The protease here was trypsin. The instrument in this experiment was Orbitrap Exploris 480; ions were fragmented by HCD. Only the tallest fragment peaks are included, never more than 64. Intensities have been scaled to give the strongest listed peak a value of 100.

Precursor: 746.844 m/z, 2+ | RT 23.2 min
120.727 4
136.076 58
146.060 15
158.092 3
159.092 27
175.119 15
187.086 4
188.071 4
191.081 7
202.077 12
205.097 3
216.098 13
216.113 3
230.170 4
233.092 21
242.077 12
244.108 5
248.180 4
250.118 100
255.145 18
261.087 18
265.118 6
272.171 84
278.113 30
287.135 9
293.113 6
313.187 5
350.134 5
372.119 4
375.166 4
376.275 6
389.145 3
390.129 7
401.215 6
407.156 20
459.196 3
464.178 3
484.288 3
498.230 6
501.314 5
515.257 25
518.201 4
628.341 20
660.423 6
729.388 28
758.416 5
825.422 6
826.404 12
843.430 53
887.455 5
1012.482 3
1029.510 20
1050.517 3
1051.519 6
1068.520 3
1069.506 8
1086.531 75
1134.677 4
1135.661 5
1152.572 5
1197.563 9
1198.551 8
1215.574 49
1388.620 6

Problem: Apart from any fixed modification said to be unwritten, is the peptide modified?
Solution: No, none to report.

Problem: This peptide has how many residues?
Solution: Peptide length = 12 residues.

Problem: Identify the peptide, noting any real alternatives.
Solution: NYEGWNTINEPR
Match confidence: 99%
Runners-up: none close

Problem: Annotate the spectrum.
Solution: {"175.119": "y1", "272.171": "y2", "401.215": "y3", "515.257": "y4", "628.341": "y5", "729.388": "y6", "843.430": "y7", "1029.510": "y8", "1086.531": "y9", "1215.574": "y10", "278.113": "b2", "407.156": "b3", "464.178": "b4", "158.092": "y1-NH3", "255.145": "y2-NH3", "498.230": "y4-NH3", "825.422": "y7-H2O", "826.404": "y7-NH3", "1012.482": "y8-NH3", "1068.520": "y9-H2O", "1069.506": "y9-NH3", "1197.563": "y10-H2O", "1198.551": "y10-NH3", "261.087": "b2-NH3", "389.145": "b3-H2O", "390.129": "b3-NH3", "250.118": "a2", "216.098": "internal NT", "216.113": "internal GW-CO", "244.108": "internal GW", "265.118": "internal YE-CO", "293.113": "internal YE", "350.134": "internal YEG", "459.196": "internal GWNT", "136.076": "Y immonium", "159.092": "W immonium"}

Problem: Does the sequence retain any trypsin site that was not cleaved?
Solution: None were missed.